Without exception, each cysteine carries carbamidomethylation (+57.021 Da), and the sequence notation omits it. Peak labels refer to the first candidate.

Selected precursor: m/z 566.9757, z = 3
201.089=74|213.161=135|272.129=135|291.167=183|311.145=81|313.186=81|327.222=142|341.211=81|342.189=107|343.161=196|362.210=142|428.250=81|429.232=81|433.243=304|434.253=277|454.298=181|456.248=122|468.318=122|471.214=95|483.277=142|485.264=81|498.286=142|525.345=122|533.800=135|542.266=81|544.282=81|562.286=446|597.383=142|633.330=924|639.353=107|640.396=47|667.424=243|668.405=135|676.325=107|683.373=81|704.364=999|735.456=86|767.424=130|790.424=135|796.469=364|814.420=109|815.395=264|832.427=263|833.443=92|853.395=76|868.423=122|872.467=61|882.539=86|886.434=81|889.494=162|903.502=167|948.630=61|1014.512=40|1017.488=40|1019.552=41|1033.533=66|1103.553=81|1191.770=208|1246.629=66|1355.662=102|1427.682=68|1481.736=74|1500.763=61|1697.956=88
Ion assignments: 201.089 is internal AE, 213.161 is b2, 272.129 is internal AAE, 291.167 is y3, 362.210 is y4, 433.243 is y5, 454.298 is b4, 525.345 is b5, 544.282 is y6-18, 562.286 is y6, 633.330 is y7, 667.424 is b7, 704.364 is y8, 796.469 is b8, 814.420 is y9-18, 815.395 is y9-17, 832.427 is y9, 886.434 is y10-17, 1014.512 is y11-18, 1103.553 is y12, 1355.662 is y15-18
Interpretation: LVLQAAAEAQAAEAAGSK, probability 0.99
Precursor mass error: +6.1 ppm | Explained intensity: 54% | Bond coverage: 13 of 17 | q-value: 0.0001 | Observed mass: 1697.905 Da

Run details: Species of origin: Xenopus laevis. Sample details: material: chromatin immunoprecipitate from sperm nuclei replicated in egg extract; extract: formaldehyde cross-linked chromatin immunoprecipitation, in-gel tryptic digest. Proteins were proteolysed with trypsin. Instrument | TripleTOF 4600.